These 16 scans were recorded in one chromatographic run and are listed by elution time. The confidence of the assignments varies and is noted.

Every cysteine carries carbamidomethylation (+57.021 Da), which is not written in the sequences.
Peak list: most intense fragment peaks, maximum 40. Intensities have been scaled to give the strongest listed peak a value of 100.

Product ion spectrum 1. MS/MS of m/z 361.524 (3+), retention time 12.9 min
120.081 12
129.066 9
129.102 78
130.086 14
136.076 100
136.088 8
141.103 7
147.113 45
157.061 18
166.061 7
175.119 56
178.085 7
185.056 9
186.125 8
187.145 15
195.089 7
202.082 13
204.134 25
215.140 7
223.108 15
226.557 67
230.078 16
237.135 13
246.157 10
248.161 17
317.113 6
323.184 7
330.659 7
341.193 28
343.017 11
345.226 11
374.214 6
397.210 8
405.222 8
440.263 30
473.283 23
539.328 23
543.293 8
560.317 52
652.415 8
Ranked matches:
1) SNDNLVVHGK: 0.99
Modified residues: none; Bonds covered: 8 of 9; Observed mass: 1081.550 Da
Matched peaks:
- 147.113: y(1) +K
- 204.134: y(2) +G
- 341.193: y(3) +H
- 440.263: y(4) +V
- 539.328: y(5) +V
- 652.415: y(6) +L
- 202.082: b(2) +SN
- 317.113: b(3) +D
- 129.102: y(1)-H2O
- 130.086: y(1)-NH3
- 186.125: y(2)-H2O
- 323.184: y(3)-H2O
- 185.056: b(2)-NH3

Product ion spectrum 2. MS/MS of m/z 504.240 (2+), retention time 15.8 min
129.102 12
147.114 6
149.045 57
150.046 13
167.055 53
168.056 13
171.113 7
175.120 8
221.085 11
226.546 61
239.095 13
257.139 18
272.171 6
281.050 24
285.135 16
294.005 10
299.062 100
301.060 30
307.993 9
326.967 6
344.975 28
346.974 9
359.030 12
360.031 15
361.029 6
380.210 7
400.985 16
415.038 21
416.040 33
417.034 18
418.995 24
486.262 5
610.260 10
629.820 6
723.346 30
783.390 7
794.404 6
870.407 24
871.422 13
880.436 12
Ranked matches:
1) HFLSSCTR: 0.90
Modified residues: only the fixed ones; Bonds covered: 4 of 7; Observed mass: 1006.465 Da
Matched peaks:
- 175.120: y(1) +R
- 610.260: y(5)
- 723.346: y(6) +L
- 870.407: y(7) +F
- 285.135: b(2) +HF
- 380.210: b(3)-H2O
- 257.139: a(2)

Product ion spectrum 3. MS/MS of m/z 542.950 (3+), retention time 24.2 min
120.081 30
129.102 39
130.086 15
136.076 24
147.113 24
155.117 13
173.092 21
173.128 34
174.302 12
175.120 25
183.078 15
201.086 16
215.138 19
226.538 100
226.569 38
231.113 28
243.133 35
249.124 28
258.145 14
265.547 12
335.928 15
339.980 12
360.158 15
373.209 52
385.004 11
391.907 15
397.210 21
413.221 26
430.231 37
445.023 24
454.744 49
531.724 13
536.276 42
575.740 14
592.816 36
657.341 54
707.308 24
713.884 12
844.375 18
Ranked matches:
1) EALELYPTGHANRR: 0.90
Modified residues: none; Bonds covered: 6 of 13; Protein: CHAT domain-containing protein (FOMPIDRAFT_83684, S8FYU5); Location: 53-66; Observed mass: 1625.828 Da
Matched peaks:
- 175.120: y(1) +R
- 454.744: y(8)++
- 536.276: y(9)++ +Y
- 592.816: y(10)++ +L
- 657.341: y(11)++ +E
- 713.884: y(12)++ +L
- 201.086: b(2) +EA
- 397.210: y(7)-H2O++
- 183.078: b(2)-H2O
- 173.092: a(2)
- 136.076: Imm-Y

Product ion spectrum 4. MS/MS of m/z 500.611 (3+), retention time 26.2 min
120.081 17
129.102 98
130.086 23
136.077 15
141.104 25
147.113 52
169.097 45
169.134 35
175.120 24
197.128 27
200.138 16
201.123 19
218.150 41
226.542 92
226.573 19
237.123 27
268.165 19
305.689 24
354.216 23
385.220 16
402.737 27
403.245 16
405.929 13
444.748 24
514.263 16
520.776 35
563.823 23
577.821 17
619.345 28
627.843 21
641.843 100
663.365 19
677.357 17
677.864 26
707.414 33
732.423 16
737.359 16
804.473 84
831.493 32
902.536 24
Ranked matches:
1) RLDEERLQLEAK: 0.90
Modified residues: none; Bonds covered: 5 of 11; Observed mass: 1498.811 Da
Matched peaks:
- 147.113: y(1) +K
- 218.150: y(2) +A
- 385.220: b(3) +RLD
- 514.263: b(4) +E
- 520.776: b(8)++
- 641.843: b(10)++ +LE
- 677.357: b(11)++ +A
- 129.102: y(1)-H2O
- 130.086: y(1)-NH3
- 200.138: y(2)-H2O
- 201.123: y(2)-NH3
- 677.864: b(11)++ isotope

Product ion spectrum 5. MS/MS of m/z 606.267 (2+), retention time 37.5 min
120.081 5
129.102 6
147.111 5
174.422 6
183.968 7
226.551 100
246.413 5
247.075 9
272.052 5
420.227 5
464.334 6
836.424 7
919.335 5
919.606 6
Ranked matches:
1) MDESTVEWSK: 0.90
Modified residues: none; Bonds covered: 4 of 9; Observed mass: 1210.519 Da
Matched peaks:
- 147.111: y(1) +K
- 420.227: y(3) +WS
- 836.424: y(7)
- 247.075: b(2) +MD
- 129.102: y(1)-H2O

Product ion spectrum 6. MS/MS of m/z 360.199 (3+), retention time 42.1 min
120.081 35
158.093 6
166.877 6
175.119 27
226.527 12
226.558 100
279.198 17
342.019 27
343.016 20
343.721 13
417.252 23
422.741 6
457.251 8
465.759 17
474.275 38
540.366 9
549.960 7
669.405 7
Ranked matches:
1) MNFEIIRR: 0.99
Modified residues: none; Bonds covered: 5 of 7; Protein: Argonaute-like protein (FOMPIDRAFT_1023402, S8ECS4); Location: 103-110; Observed mass: 1077.575 Da
Matched peaks:
- 175.119: y(1) +R
- 279.198: y(4)++ +IIR
- 343.721: y(5)++ +E
- 417.252: y(6)++ +F
- 474.275: y(7)++ +N
- 158.093: y(1)-NH3
- 540.366: y(4)-NH3
- 669.405: y(5)-NH3
- 465.759: y(7)-NH3++
- 120.081: Imm-F

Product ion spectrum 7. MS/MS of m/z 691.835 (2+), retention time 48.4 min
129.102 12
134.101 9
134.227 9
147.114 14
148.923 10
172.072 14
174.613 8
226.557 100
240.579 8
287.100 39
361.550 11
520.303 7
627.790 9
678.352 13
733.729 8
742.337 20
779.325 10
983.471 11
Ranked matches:
1) GNDLQIGM(+15.99)YVEK: 0.45
2) GNDIQIGM(+15.99)YVEK: 0.45
Observed mass: 1381.655 Da
Matched peaks, taking the likeliest candidate:
- 147.114: y(1) +K
- 742.337: y(6)
- 172.072: b(2) +GN
- 287.100: b(3) +D
- 129.102: y(1)-H2O
- 678.352: y(6)-CH4SO

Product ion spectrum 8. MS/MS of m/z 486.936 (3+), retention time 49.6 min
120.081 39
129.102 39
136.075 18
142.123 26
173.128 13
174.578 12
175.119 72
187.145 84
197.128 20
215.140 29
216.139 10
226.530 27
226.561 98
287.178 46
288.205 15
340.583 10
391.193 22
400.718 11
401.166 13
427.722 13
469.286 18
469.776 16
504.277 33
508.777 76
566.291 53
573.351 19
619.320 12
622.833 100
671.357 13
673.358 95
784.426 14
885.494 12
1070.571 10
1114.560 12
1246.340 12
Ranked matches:
1) ITLDNTLDERLR: 0.99
Modified residues: none; Bonds covered: 7 of 11; Observed mass: 1457.786 Da
Matched peaks:
- 175.119: y(1) +R
- 288.205: y(2) +L
- 573.351: y(4) +ER
- 287.178: y(4)++
- 508.777: y(8)++
- 566.291: y(9)++ +D
- 622.833: y(10)++ +L
- 673.358: y(11)++ +T
- 215.140: b(2) +IT
- 671.357: y(5)-NH3
- 784.426: y(6)-NH3
- 885.494: y(7)-NH3
- 1114.560: y(9)-NH3
- 197.128: b(2)-H2O
- 187.145: a(2)

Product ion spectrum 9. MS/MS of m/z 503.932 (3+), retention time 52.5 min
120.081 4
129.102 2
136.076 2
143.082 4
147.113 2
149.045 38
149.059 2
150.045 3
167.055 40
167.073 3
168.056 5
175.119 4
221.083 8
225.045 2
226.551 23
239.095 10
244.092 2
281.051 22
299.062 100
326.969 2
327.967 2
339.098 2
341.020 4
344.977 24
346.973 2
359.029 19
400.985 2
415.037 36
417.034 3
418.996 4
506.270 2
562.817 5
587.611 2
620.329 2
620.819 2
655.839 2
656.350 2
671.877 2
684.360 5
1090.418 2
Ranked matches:
1) AAGADIAAFEYVRR: 0.90
Modified residues: none; Bonds covered: 6 of 13; Protein: SLY1 protein (FOMPIDRAFT_100248, S8FTQ7); Location: 504-517; Observed mass: 1508.774 Da
Matched peaks:
- 175.119: y(1) +R
- 506.270: y(8)++
- 562.817: y(9)++ +I
- 620.329: y(10)++ +D
- 655.839: y(11)++ +A
- 684.360: y(12)++ +G
- 143.082: b(2) +AA
- 120.081: Imm-F
- 136.076: Imm-Y

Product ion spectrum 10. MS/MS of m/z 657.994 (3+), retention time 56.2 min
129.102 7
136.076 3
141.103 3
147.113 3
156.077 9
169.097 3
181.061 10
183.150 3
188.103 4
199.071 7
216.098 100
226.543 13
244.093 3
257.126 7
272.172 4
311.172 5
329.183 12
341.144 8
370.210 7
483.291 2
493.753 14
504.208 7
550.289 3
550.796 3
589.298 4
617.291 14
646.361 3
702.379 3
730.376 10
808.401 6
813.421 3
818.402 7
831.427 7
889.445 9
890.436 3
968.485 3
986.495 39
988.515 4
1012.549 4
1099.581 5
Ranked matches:
1) EGGLSDDSAKTQAYFALAK: 0.60
Observed mass: 1970.960 Da
Matched peaks:
- 147.113: y(1) +K
- 1012.549: y(9)
- 808.401: y(15)++
- 244.093: b(3) +EGG
- 129.102: y(1)-H2O
- 216.098: a(3)
- 136.076: Imm-Y

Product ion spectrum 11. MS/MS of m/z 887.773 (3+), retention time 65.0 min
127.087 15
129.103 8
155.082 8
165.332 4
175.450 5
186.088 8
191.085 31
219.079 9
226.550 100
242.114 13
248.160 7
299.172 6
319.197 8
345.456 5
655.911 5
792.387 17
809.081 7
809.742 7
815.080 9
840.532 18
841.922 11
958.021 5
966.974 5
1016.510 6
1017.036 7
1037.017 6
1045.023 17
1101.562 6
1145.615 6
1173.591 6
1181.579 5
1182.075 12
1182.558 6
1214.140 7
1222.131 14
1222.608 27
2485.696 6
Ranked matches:
1) M(+15.99)APGSLGTTFPDRPSPIQPFNDATK: 0.90
Modified residues: oxidation on M1; Bonds covered: 9 of 24; Protein: Thiolase-like protein (FOMPIDRAFT_1124121, S8E890); Location: 115-139; Observed mass: 2660.297 Da
Matched peaks:
- 248.160: y(2) +TK
- 319.197: y(3) +A
- 792.387: y(7)
- 841.922: y(15)++
- 1016.510: y(18)++ +TTF
- 1045.023: y(19)++ +G
- 1101.562: y(20)++ +L
- 1173.591: y(22)++ +GS
- 815.080: y(23)+++ +P
- 219.079: b(2) +M(+15.99)A
- 129.103: y(1)-H2O
- 155.082: b(2)-CH4SO
- 191.085: a(2)
- 242.114: int(PGS)

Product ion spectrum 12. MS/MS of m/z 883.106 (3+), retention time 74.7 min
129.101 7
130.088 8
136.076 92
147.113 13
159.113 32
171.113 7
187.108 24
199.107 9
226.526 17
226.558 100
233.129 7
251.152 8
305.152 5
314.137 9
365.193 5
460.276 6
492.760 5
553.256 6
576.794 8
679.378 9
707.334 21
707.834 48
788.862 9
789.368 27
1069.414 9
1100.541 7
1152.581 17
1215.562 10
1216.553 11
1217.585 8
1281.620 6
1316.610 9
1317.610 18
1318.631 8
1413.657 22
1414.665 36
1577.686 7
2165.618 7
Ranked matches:
1) IHNLTDEESTLLEPAACAIHGLDK: 0.90
Modified residues: only the fixed ones; Bonds covered: 5 of 23; Protein: GroES-like protein (FOMPIDRAFT_1025045, S8DWD0); Location: 135-158; Observed mass: 2646.296 Da
Matched peaks:
- 147.113: y(1) +K
- 1152.581: y(11)
- 576.794: y(11)++
- 1281.620: y(12) +E
- 251.152: b(2) +IH
- 365.193: b(3) +N
- 129.101: y(1)-H2O
- 130.088: y(1)-NH3

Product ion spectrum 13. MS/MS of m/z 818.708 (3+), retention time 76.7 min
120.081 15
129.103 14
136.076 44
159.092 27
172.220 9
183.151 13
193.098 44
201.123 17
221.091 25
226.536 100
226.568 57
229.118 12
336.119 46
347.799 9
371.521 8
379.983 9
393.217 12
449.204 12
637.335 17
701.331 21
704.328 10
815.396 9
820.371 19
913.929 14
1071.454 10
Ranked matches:
1) GYDIVQDEAGKNWYNPFYM(+15.99)K: 0.90
Modified residues: oxidation on M19; Bonds covered: 5 of 19; Protein: NAD-binding protein (FOMPIDRAFT_148670, S8FSR0); Location: 318-337; Observed mass: 2453.102 Da
Matched peaks:
- 701.331: y(5)
- 221.091: b(2) +GY
- 336.119: b(3) +D
- 449.204: b(4) +I
- 820.371: b(14)++
- 129.103: y(1)-H2O
- 637.335: y(5)-CH4SO
- 193.098: a(2)
- 201.123: int(DI-CO)
- 229.118: int(DI)
- 120.081: Imm-F
- 136.076: Imm-Y
- 159.092: Imm-W

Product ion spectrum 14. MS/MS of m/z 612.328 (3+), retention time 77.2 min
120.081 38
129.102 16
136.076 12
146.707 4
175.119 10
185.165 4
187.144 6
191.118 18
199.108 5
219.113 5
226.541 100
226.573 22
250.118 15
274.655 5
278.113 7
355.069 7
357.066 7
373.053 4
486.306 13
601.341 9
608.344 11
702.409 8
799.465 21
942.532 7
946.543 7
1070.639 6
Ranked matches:
1) AFTNSLMKELVDTPIR: 0.75
2) AFTNSLMKEIVDTPIR: 0.10
Observed mass: 1833.962 Da
Matched peaks, taking the likeliest candidate:
- 175.119: y(1) +R
- 486.306: y(4) +TPI
- 601.341: y(5) +D
- 942.532: y(8) +ELV
- 1070.639: y(9) +K
- 219.113: b(2) +AF
- 191.118: a(2)
- 120.081: Imm-F

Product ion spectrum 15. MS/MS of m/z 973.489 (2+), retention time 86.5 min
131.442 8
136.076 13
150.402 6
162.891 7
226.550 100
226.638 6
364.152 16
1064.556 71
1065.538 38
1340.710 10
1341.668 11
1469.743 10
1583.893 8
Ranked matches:
1) EAYLEYIPNYPIAAYR: 0.90
Modified residues: none; Bonds covered: 4 of 15; Observed mass: 1944.963 Da
Matched peaks:
- 1064.556: y(9)
- 1340.710: y(11) +YI
- 1469.743: y(12) +E
- 364.152: b(3) +EAY
- 136.076: Imm-Y

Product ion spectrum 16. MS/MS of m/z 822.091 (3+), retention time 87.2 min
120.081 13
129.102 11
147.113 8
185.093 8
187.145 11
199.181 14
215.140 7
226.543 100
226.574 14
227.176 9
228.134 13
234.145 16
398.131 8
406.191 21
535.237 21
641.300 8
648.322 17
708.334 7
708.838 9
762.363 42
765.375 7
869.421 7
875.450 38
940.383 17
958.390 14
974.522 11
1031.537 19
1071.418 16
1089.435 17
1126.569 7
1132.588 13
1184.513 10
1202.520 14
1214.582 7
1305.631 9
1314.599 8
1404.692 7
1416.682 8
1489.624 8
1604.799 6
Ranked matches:
1) ITEQIFQSIVESDSHLEYVVK: 0.90
Modified residues: none; Bonds covered: 6 of 20; Observed mass: 2463.251 Da
Matched peaks:
- 147.113: y(1) +K
- 974.522: y(8)
- 1305.631: y(11) +ESD
- 1404.692: y(12) +V
- 1604.799: y(14) +SI
- 215.140: b(2) +IT
- 129.102: y(1)-H2O
- 187.145: a(2)
- 120.081: Imm-F
Probable co-eluting peptide: EGNDLYHEMIETGVINLEGDSK (3+), giving y(2) 234.145, y(4) 406.191, y(5) 535.237, y(6) 648.322, y(7) 762.363, y(8) 875.450, b(8) 958.390, y(10) 1031.537, y(11) 1132.588, b(13) 1489.624

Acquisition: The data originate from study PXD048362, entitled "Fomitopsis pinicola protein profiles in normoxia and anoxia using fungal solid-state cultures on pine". organism=Fomitopsis pinicola. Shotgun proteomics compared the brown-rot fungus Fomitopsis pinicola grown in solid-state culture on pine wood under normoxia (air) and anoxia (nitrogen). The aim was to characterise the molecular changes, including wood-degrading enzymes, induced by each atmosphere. Digestion was done with trypsin. Note that the instrument was Orbitrap Exploris 480.